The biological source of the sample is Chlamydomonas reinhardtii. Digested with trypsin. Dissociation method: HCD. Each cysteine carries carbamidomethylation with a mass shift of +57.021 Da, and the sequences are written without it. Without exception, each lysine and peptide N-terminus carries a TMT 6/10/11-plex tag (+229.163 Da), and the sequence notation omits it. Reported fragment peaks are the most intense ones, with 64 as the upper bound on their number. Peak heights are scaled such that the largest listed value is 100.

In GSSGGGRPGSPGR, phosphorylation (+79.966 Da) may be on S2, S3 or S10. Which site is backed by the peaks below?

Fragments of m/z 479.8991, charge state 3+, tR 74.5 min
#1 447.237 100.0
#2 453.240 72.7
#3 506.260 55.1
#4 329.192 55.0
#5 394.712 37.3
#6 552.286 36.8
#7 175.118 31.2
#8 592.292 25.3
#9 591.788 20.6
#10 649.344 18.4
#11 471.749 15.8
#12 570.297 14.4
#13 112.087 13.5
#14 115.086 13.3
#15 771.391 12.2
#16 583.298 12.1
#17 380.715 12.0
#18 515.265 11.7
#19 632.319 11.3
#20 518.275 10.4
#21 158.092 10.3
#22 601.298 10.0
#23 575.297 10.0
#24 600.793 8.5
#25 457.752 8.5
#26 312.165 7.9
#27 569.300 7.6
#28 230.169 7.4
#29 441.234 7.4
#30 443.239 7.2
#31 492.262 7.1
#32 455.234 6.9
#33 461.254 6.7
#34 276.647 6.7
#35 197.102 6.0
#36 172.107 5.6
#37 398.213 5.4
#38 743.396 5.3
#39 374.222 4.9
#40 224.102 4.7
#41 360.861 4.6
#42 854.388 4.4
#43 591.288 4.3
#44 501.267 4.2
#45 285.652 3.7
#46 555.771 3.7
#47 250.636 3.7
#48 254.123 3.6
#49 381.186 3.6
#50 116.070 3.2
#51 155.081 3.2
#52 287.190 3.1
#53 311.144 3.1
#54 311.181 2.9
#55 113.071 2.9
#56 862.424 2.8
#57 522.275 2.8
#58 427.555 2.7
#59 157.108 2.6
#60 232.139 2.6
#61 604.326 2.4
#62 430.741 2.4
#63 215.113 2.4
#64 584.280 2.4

What is seen for b7^2 at 394.712, b9^2 at 471.749 and b6 at 632.319 fits S10 and does not fit S3. Ion(s) b7^2 at 394.712, b9^2 at 471.749 and b6 at 632.319: match for S10, no match for S2. Site assignment: S10 (GSSGGGRPGS[+79.9663]PGR).

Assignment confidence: confident
Annotation: {"175.118": "y1", "232.139": "y2", "329.192": "y3", "287.190": "b1", "374.222": "b2", "461.254": "b3", "518.275": "b4", "575.297": "b5", "632.319": "b6", "394.712": "b7^2", "443.239": "b8^2", "471.749": "b9^2", "157.108": "y1-H2O", "158.092": "y1-NH3", "215.113": "y2-NH3", "311.181": "y3-H2O", "312.165": "y3-NH3", "398.213": "y4-H3PO4", "455.234": "y5-H3PO4", "552.286": "y6-H3PO4", "276.647": "y6-H3PO4^2", "771.391": "b7-NH3", "506.260": "b10-H3PO4^2", "583.298": "b12-H3PO4^2", "604.326": "a6", "447.237": "precursor-H3PO4^3", "155.081": "int PG", "112.087": "imm R-NH3", "230.169": "intact tag"}